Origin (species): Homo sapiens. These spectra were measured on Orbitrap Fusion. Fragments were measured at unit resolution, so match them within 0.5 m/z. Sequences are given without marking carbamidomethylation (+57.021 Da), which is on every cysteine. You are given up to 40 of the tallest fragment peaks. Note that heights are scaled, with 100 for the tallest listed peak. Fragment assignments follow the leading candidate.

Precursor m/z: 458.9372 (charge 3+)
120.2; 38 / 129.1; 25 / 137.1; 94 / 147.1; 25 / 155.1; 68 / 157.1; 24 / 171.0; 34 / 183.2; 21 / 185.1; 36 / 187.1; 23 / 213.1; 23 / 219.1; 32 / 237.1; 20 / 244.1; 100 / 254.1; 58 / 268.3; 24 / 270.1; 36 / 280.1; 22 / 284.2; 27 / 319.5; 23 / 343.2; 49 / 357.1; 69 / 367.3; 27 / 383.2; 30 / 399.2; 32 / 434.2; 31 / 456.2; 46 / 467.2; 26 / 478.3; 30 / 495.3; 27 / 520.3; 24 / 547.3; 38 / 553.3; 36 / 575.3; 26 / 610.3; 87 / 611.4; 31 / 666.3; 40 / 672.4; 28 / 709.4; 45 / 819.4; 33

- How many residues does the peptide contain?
  Residues: 12.

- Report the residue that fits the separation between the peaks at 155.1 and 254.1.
  The spacing comes out at 99.0. That corresponds to valine (V), residue mass 99.1.

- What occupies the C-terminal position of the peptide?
  Lysine (K)

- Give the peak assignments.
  {"y1 +K(+8.01)": 155.1, "y2 +V": 254.1, "y3 +L": 367.3, "y4 +Q": 495.3, "y5 +D": 610.3, "y6 +V": 709.4, "b2 +FK(+8.01)": 284.2, "b3 +D": 399.2, "b5 +PG": 553.3, "b6 +L": 666.3, "b7 2+ +V": 383.2, "y1-H2O": 137.1, "y2-NH3": 237.1, "y4-NH3 or b4-H2O": 478.3, "y5 13C": 611.4}

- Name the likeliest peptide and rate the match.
  FK(+8.01)DPGLVDQLVK(+8.01) (99%)

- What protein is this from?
  Serine--tRNA ligase, cytoplasmic (SARS1, P49591), residues 27 to 38.

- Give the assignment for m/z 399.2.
  It is b3 at m/z 399.2: the first 3 residues (FKD), charge 1+.

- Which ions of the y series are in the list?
  y1, y2, y3, y4, y5 and y6.